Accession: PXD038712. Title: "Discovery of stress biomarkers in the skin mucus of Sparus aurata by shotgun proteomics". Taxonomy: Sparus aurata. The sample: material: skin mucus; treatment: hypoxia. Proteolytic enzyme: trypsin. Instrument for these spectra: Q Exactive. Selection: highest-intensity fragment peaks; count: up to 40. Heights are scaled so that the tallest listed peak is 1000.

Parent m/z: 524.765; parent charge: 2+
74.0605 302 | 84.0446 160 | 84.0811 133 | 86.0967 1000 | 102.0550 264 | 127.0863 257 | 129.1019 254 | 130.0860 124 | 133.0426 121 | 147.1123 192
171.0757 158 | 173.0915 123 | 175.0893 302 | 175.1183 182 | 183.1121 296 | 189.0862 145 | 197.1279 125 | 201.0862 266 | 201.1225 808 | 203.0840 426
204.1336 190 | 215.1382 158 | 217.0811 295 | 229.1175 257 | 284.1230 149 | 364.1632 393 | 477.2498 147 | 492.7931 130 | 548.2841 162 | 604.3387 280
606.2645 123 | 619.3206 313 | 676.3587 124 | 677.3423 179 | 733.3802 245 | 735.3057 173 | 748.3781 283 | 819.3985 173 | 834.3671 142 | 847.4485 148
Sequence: [Acetyl]-ATSASSQLNK (tentative, 60%)
Ion assignments: 147.11 = y1; 676.36 = y6; 129.10 = y1-18; 130.09 = y1-17; 284.12 = b3-18; 74.06 = imm(T); 84.04 = imm(Q-17); 84.08 = imm(K-17); 86.10 = imm(L/I)